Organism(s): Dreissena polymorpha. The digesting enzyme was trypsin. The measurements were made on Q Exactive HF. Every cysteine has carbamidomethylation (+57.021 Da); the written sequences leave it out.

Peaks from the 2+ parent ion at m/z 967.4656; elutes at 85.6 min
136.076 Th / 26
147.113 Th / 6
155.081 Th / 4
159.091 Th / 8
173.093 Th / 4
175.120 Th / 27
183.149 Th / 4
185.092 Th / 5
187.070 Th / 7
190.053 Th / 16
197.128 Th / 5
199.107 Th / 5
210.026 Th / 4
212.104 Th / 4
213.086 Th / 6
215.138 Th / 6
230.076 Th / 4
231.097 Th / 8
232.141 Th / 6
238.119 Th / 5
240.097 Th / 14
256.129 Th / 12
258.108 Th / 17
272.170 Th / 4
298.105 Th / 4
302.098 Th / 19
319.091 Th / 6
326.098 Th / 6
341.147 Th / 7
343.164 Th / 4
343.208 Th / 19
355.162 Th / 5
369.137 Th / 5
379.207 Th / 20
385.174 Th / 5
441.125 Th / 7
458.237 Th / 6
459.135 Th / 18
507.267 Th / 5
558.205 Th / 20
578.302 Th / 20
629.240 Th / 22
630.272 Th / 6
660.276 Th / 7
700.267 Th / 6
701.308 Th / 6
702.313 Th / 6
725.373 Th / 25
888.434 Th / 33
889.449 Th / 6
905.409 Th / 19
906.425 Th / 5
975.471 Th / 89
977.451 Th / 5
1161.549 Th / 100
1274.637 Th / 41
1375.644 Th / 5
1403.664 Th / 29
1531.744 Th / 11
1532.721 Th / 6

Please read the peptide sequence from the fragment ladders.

In neutral form, the 2+ precursor at m/z 967.4656 has a mass of 1932.917 Da.

Reading the y ions from the C-terminus, with water plus a proton (19.018) as the start:
y1 175.120: +156.102 = R
y2 232.141: +57.021 = G
y3 379.207: +147.066 = F
y4 507.267: +128.060 = Q
y5 578.302: +71.035 = A
y6 725.373: +147.071 = F
y7 888.434: +163.061 = Y
y8 975.471: +87.037 = S
y9 1161.549: +186.078 = W
y10 1274.637: +113.088 = L/I
y11 1403.664: +129.027 = E
How far from the last y ion to MH+? 530.26 = a stretch of undetermined residues

With a proton (1.007) as the starting point, the b ladder from the N-terminus reads:
b2 173.093: +172.086 = possibly A + T (order not shown)
b? 660.276: +487.183 = a stretch of undetermined residues

b 173.093 plus y 1403.664 differs from the neutral mass plus two protons by 358.17 = a stretch of undetermined residues

Combined: <172.086><358.17>ELWSYFAQFGR. These steps give only the mass of each gap. Each L may be isoleucine.

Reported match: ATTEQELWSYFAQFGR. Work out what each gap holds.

- AT: calculated 172.085, observed 172.086
- TEQ: calculated 358.149, observed 358.17
Total: 1932.901 Da calculated, 1932.917 Da from the precursor.

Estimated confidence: 90%
Labelled peaks: 136.076 = immonium Y, 155.081 = b2-H2O, 159.091 = immonium W, 173.093 = b2, 175.120 = y1, 213.086 = internal TE-H2O, 231.097 = internal TE, 232.141 = y2, 240.097 = internal EQ-H2O, 256.129 = b3-H2O, 258.108 = internal EQ, 379.207 = y3, 385.174 = b4-H2O, 507.267 = y4, 578.302 = y5, 660.276 = b6, 725.373 = y6, 888.434 = y7, 975.471 = y8, 1161.549 = y9, 1274.637 = y10, 1403.664 = y11, 1531.744 = y12